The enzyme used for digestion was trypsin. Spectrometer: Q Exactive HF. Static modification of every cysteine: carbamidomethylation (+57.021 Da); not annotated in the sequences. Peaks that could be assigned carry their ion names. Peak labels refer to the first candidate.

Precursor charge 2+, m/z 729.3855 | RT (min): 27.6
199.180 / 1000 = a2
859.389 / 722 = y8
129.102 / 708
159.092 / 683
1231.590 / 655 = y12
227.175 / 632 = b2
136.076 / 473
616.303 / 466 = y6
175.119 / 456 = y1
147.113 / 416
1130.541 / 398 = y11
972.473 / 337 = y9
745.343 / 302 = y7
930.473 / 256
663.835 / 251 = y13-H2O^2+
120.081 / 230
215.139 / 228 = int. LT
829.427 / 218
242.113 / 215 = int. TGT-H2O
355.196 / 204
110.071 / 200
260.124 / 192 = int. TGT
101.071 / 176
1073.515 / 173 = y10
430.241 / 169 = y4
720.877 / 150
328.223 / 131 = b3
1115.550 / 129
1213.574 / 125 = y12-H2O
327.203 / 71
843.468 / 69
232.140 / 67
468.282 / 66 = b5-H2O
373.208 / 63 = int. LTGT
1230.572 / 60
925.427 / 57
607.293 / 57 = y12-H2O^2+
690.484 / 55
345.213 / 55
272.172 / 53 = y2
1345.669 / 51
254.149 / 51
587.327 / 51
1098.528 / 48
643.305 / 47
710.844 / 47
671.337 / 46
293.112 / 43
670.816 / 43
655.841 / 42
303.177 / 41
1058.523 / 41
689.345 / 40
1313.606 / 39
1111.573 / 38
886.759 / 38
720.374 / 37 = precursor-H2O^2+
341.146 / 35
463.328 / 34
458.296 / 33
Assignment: ILTGTLNEGETGPR 99%
Elemental formula: C61H104N18O23; Precursor mass error: +2.9 ppm; Intensity explained: 57%; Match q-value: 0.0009; Observed mass: 1456.756 Da; Residues whose order the peaks leave open: G9-E10, T11-G12